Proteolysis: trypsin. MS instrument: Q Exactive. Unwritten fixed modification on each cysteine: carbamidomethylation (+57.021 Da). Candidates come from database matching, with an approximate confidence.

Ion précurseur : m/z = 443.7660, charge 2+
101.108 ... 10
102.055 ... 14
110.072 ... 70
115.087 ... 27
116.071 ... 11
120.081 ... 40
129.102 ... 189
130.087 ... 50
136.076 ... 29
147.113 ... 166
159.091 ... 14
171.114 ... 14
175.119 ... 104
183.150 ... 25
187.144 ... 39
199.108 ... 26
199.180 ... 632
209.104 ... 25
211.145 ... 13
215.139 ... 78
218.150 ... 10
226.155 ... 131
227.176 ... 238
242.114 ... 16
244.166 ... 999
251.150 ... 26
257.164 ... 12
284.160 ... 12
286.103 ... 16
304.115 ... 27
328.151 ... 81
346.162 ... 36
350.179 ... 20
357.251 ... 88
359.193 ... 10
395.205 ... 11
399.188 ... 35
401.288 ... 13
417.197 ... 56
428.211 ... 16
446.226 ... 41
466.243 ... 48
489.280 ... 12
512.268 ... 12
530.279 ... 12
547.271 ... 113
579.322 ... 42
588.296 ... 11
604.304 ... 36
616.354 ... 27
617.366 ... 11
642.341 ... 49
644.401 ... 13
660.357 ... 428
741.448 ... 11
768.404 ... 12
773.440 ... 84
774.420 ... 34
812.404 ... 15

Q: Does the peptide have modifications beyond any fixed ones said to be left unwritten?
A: No.

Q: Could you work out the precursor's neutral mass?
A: 885.517 Da, from (m/z − 1.00728) × 2.

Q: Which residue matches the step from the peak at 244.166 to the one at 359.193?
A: A residue mass of 115.027, that of aspartate (D), matches the observed gap of 115.027.

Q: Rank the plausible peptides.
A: IILTSDPK
P(correct): 99%
Alternatives: none

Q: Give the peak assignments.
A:
101.11 Imm-K
129.10 y(1)-H2O
130.09 y(1)-NH3
147.11 y(1)
187.14 LT-CO internal
199.18 a(2)
215.14 LT internal
226.16 y(2)-H2O
227.18 b(2)
244.17 y(2)
286.10 TSD-H2O internal
304.12 TSD internal
359.19 y(3)
417.20 LTSD internal
428.21 y(4)-H2O
446.23 y(4)
547.27 y(5)
642.34 y(6)-H2O
660.36 y(6)
773.44 y(7)

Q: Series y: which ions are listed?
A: y1, y2, y3, y4, y5, y6 and y7.

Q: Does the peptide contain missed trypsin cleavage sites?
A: Missed cleavages: none.

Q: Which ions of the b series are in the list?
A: b2.

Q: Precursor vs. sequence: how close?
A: Theory gives m/z 443.7658; the error is then +0.4 ppm.